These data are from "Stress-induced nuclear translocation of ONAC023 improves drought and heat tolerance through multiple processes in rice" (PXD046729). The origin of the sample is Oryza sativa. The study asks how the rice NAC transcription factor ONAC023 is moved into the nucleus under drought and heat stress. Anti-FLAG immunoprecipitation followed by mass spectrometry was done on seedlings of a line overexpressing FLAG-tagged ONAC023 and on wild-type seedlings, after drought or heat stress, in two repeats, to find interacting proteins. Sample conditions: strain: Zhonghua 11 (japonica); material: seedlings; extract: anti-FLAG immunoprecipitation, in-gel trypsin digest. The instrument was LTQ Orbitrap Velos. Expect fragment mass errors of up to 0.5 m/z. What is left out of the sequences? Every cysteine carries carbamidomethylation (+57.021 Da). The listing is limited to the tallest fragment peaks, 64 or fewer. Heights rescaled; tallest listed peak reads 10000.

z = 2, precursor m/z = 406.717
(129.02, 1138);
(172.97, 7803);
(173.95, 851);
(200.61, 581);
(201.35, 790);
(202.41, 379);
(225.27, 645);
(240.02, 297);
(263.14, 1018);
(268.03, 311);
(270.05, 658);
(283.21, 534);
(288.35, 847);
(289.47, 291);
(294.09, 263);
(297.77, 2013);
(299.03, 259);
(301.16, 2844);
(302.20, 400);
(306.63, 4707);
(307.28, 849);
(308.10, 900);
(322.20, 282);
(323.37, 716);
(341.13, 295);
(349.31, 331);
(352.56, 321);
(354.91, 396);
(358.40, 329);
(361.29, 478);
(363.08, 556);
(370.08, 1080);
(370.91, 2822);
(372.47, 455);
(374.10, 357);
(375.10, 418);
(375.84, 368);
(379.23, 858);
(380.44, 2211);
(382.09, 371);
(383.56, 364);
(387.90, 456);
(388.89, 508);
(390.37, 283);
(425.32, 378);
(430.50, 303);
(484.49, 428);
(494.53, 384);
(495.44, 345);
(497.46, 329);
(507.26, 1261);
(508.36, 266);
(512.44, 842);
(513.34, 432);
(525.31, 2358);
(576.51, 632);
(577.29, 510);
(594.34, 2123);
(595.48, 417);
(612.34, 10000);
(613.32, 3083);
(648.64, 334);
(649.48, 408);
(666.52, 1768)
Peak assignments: y4+ = 525.31; y5+ +S = 612.34; y5++ = 306.63; b3+ +EAS = 288.35; b4+ +H = 425.32; b6+ +K[Acetyl]A = 666.52; b6-NH3+ = 649.48; a2+ = 172.97; y5+ 13C = 613.32
Top hit: EASHK[Acetyl]AK [98%]
Modifications: acetylation on K5
Formula: C34H57N11O12
Monoisotopic mass: 811.4188 Da
Share of listed intensity explained: 45%
Residues the ladder does not order: E1-A2, K5-A6